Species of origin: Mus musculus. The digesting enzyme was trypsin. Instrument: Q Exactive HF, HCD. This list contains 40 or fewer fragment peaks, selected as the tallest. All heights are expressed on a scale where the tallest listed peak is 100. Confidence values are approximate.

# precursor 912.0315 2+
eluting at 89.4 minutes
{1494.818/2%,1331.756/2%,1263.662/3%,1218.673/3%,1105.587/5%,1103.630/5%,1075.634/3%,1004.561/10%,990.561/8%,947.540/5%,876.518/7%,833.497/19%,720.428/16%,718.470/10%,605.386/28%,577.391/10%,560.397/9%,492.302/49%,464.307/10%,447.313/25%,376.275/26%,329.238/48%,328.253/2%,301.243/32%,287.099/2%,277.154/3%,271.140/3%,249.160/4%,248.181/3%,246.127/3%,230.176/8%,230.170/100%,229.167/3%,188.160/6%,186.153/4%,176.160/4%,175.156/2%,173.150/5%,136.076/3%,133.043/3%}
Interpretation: [+229.1629]-VYLLDNGVC[+57.0215]IAK[+229.1629]
Conf.: secure, 99%
Other contenders: n/a
Mods: a TMT 6/10/11-plex tag on the N-terminus, carbamidomethylation on C9 and a TMT 6/10/11-plex tag on K12 | Molecular formula: C77[13C]8H141N17[15N]2O22S | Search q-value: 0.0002 | Measured neutral mass: 1822.048 Da | Residues whose order the peaks leave open: none
Annotation: immonium C(cam) 133.043, immonium Y 136.076, whole tag 230.170, internal-YL-CO 249.160, internal-NGV 271.140, internal-YL 277.154, internal-DNG 287.099, a1 301.243, b1 329.238, y1 376.275, y2 447.313, a2 464.307, b2 492.302, y3 560.397, a3 577.391, b3 605.386, b4 718.470, y4 720.428, b5 833.497, y6 876.518, b6 947.540, y7 990.561, b7 1004.561, a8 1075.634, b8 1103.630, y8 1105.587, y9 1218.673, b9 1263.662, y10 1331.756, y11 1494.818